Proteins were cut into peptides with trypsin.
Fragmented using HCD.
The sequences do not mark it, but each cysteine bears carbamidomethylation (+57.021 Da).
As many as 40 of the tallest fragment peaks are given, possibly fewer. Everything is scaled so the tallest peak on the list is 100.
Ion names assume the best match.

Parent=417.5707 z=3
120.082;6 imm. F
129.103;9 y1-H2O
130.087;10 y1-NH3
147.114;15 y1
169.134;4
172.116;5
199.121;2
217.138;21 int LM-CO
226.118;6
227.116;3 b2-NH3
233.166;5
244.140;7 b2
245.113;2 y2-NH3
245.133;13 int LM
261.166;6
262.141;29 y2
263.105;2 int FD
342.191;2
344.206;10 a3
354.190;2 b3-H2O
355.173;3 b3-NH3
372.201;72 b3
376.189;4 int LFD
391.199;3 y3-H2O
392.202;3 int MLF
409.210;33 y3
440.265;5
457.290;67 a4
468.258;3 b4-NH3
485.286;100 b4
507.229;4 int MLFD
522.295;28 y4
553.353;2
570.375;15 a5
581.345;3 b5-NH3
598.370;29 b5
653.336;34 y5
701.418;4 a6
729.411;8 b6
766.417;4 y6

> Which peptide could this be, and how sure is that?
* RSQLLMLFDK | almost certain, 99%

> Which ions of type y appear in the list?
y1, y2, y3, y4, y5 and y6.

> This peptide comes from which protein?
GATOR1 complex protein NPRL3 (NPRL3, Q12980), residues 537 to 546.

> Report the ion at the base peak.
m/z 485.286 is labelled b4, which refers to the first 4 residues (RSQL), charge 1+.